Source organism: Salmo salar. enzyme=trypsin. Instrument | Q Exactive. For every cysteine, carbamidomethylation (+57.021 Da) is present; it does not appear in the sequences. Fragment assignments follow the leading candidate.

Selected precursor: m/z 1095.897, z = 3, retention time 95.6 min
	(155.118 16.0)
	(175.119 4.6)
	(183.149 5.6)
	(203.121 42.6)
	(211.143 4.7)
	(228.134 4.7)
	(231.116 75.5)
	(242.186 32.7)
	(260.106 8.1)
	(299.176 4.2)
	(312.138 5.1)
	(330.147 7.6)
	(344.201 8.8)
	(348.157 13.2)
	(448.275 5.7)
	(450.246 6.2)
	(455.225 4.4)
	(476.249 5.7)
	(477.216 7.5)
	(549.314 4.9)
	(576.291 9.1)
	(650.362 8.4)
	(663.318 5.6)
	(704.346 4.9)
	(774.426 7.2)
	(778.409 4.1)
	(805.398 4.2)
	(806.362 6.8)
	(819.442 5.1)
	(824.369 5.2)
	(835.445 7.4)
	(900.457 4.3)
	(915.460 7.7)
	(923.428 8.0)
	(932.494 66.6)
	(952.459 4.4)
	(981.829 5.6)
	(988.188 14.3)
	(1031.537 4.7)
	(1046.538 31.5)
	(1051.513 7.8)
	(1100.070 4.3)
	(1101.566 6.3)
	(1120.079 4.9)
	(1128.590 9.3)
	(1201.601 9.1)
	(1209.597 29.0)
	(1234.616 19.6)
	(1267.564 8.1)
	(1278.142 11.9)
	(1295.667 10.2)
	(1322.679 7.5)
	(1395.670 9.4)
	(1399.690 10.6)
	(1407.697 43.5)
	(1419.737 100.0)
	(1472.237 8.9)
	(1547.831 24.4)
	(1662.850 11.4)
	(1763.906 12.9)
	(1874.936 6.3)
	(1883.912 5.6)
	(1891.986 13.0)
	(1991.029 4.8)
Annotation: 175.119 is y1, 450.246 is y3, 549.314 is y4, 650.362 is y5, 835.445 is y7, 932.494 is y8, 1046.538 is y9, 1209.597 is y10, 1322.679 is y11, 1419.737 is y12, 1547.831 is y13, 774.426 is y13(2+), 1662.850 is y14, 1763.906 is y15, 1991.029 is y17, 1120.079 is y19(2+), 1407.697 is y24(2+), 231.116 is b2, 344.201 is b3, 819.442 is b7, 915.460 is y8-NH3, 1874.936 is y16-NH3, 203.121 is a2, 183.149 is internal PI-CO, 211.143 is internal PI, 228.134 is internal VQ, 242.186 is internal IK, 312.138 is internal PMT-H2O, 330.147 is internal PMT, 348.157 is internal PYS, 476.249 is internal KPYS, 477.216 is internal PMTF, 704.346 is internal PMTFVQ
ID: VMIKPYSPMTFVQTDKPIYNPGQTVQFR
Confidence: 0.99
Molecular formula: C151H233N37O41S2
Cleavages seen: 19 of 27
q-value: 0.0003
Species: Salmo salar
Residues the ladder does not order: V1-M2, P5-S7, P8-M9, T10-F11, V12-Q13, G22-Q23, Q26-F27